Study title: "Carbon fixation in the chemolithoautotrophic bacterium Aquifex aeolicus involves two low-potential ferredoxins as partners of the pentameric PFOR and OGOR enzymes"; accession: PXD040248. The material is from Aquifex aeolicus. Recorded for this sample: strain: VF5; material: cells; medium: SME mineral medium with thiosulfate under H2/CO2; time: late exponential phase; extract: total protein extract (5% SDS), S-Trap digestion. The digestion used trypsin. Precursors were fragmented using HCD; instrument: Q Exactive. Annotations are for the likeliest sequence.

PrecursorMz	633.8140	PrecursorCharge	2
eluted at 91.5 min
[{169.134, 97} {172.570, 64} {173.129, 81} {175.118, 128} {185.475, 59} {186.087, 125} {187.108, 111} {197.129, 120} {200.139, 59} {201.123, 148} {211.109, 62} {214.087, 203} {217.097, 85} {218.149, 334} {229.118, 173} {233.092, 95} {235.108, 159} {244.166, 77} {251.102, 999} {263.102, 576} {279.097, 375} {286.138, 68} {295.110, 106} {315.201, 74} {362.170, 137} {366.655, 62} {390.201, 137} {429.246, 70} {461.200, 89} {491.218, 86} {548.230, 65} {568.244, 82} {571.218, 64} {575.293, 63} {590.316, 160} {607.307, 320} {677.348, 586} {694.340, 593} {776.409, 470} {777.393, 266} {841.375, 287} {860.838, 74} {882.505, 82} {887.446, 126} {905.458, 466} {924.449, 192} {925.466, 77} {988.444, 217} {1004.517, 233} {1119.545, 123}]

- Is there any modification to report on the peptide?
  No.

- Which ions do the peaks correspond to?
  y2-18 = 200.139 | y2-17 = 201.123 | y2 = 218.149 | a2 = 235.108 | b2 = 263.102 | int(IGD) = 286.138 | b3 = 362.170 | y4 = 390.201 | b4 = 491.218 | y6 = 590.316 | y7 = 677.348 | y8 = 776.409 | y9-18 = 887.446 | y9 = 905.458 | y10 = 1004.517 | y11 = 1119.545

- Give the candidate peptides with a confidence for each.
  FDVEVSSIGDAK, probability 99%
Probable co-eluting peptide: DYFM(ox)SPYEAK [z=2] - b2 = 279.097 | y5 = 607.307 | y6 = 694.340 | y7 = 841.375 | y8 = 988.444